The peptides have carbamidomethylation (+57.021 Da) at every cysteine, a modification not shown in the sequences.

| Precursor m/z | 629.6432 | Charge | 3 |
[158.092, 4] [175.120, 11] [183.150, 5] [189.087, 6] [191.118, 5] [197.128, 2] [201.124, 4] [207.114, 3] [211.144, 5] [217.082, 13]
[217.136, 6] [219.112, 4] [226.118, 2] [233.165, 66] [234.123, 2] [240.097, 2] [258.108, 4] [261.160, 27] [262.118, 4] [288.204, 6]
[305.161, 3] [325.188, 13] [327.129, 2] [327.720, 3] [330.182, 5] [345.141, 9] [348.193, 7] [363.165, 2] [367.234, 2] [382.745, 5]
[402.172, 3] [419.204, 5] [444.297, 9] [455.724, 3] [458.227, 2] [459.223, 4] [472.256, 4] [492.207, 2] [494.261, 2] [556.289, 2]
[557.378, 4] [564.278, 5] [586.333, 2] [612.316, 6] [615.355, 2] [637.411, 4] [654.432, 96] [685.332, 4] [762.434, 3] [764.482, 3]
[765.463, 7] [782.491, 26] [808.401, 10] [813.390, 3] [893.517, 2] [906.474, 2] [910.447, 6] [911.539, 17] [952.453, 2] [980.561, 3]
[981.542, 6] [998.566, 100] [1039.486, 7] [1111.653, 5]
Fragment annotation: 158.09 y1-NH3, 175.12 y1, 207.11 a2, 363.17 b3, 455.72 y7^2, 556.29 y4, 685.33 y5, 813.39 y6, 910.45 y7
Ranking:
- AYQVM(+15.99)GPLTPQEFYAR 90%
PTMs: oxidation on M5
Precursor mass error: +2.4 ppm
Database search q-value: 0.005
Residues the ladder does not order: A1-Q3, V4-T9, F13-A15
Looks chimeric with: FLSEQPLGVLR [z=2] - 261.16 b2, 288.20 y2, 348.19 b3, 444.30 y4, 557.38 y5, 654.43 y6, 782.49 y7, 998.57 y9, 1111.65 y10

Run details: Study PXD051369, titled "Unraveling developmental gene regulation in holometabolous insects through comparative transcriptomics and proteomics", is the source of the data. The sample is from Bombyx mori. Proteins were proteolysed with trypsin. Spectra were acquired by HCD fragmentation; the instrument was Orbitrap Exploris 480.